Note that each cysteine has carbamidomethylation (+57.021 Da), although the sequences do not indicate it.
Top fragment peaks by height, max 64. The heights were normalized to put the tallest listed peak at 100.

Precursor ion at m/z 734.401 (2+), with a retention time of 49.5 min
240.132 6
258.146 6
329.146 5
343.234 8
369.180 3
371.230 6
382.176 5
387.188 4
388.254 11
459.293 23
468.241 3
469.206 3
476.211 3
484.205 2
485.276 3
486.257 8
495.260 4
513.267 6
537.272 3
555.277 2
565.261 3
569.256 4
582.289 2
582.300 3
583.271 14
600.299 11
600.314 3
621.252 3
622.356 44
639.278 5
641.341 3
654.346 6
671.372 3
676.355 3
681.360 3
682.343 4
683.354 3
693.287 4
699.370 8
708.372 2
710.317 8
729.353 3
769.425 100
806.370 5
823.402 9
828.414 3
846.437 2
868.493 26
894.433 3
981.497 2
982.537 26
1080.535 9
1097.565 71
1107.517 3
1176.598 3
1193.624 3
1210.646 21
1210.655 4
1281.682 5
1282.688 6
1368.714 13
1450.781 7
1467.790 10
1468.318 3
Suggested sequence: VSAIDNVFYAIQK, very strong
Formula: C68H106N16O20
Calculated monoisotopic mass: 1466.7769 Da
Explained intensity: 82%
Cleavages seen: 11 of 12
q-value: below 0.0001
Neutral mass: 1466.787 Da
Residues whose order the peaks leave open: Q12-K13
Fragment assignments:
240.132 6 b3-H2O
258.146 6 b3
329.146 5 internal DNV
343.234 8 a4
369.180 3 ?
371.230 6 b4
382.176 5 internal FYA
387.188 4 internal SAID
388.254 11 y3
459.293 23 y4
468.241 3 b5-H2O
469.206 3 ?
476.211 3 internal DNVF
484.205 2 ?
485.276 3 ?
486.257 8 b5
495.260 4 internal FYAI
513.267 6 ?
537.272 3 ?
555.277 2 ?
565.261 3 ?
569.256 4 ?
582.289 2 b6-H2O
582.300 3 ?
583.271 14 b6-NH3
600.299 11 b6
600.314 3 ?
621.252 3 ?
622.356 44 y5
639.278 5 ?
641.341 3 y11^2
654.346 6 ?
671.372 3 a7
676.355 3 y12-NH3^2
681.360 3 b7-H2O
682.343 4 b7-NH3
683.354 3 ?
693.287 4 ?
699.370 8 b7
708.372 2 ?
710.317 8 ?
729.353 3 ?
769.425 100 y6
806.370 5 ?
823.402 9 ?
828.414 3 ?
846.437 2 b8
868.493 26 y7
894.433 3 ?
981.497 2 ?
982.537 26 y8
1080.535 9 b10
1097.565 71 y9
1107.517 3 ?
1176.598 3 b11-NH3
1193.624 3 b11
1210.646 21 y10
1210.655 4 ?
1281.682 5 y11
1282.688 6 y11 isotope
1368.714 13 y12
1450.781 7 ?
1467.790 10 precursor
1468.318 3 ?

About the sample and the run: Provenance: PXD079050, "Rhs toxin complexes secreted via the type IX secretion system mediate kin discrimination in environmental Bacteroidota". Material from Chryseobacterium nematophagum was analysed. Sample details: material: culture supernatant (secreted proteins); genotype: wild type; time: overnight culture; extract: TCA precipitation. Protease used: trypsin. Instrument: timsTOF HT.